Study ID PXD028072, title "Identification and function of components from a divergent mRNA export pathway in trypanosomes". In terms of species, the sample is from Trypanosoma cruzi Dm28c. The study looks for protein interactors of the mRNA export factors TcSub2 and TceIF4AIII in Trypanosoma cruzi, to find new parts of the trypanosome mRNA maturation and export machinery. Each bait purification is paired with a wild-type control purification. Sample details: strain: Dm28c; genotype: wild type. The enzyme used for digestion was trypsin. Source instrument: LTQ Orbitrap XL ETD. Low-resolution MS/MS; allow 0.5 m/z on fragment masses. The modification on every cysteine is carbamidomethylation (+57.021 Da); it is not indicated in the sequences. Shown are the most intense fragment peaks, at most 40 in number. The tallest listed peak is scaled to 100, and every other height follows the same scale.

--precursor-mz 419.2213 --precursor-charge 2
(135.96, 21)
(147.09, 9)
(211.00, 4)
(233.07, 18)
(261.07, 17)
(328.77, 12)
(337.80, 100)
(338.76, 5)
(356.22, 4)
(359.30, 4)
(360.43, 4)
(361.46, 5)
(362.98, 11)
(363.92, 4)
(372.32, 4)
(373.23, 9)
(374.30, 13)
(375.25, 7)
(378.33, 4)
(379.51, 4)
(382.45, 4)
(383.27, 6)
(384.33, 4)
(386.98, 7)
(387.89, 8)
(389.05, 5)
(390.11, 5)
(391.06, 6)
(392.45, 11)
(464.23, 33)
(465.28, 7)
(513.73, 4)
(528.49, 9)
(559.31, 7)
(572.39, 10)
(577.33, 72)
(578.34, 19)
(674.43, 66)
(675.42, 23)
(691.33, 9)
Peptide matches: {"YPLTTDK": "very strong, 99%"}
Calculated mass: 836.4280 Da
Mass error: +0.1 ppm
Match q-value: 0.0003
Measured neutral mass: 836.428 Da
Order not fixed by the main ion series: T4-D6
Fragment annotation:
147.09: y1
233.07: a2
261.07: b2
328.77: y6-H2O^2
337.80: y6^2
356.22: b3-H2O
374.30: b3
464.23: y4
465.28: y4 iso1
577.33: y5
578.34: y5 iso1
674.43: y6
675.42: y6 iso1
691.33: b6